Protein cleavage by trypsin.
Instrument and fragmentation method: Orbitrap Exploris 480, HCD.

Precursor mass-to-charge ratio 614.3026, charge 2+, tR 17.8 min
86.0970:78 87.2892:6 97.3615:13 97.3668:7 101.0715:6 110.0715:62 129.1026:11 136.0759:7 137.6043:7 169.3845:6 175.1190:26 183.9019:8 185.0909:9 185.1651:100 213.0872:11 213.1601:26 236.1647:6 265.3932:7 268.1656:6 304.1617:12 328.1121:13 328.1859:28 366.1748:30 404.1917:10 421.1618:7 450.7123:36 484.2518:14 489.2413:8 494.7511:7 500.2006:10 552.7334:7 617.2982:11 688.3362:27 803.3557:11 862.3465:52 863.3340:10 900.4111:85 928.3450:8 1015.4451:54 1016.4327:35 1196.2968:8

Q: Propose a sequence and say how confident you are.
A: LVDPDAQANER (near certain)

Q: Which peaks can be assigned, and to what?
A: 175.1190 y1, 304.1617 y2, 489.2413 y4, 617.2982 y5, 688.3362 y6, 803.3557 y7, 900.4111 y8, 450.7123 y8^2, 1015.4451 y9, 213.1601 b2, 328.1859 b3, 185.1651 a2, 185.0909 int(DP-CO), 213.0872 int(DP), 328.1121 int(DPD), 86.0970 imm L/I, 101.0715 imm Q

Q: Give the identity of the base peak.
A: The ion at m/z 185.1651 is a2, corresponding to the first 2 residues (LV), charge 1+, minus CO.

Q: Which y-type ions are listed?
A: y1, y2, y4, y5, y6, y7, y8 and y9.

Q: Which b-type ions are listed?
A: b2 and b3.

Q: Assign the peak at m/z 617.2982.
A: The peak at m/z 617.2982 is y5: the last 5 residues (QANER), charge 1+.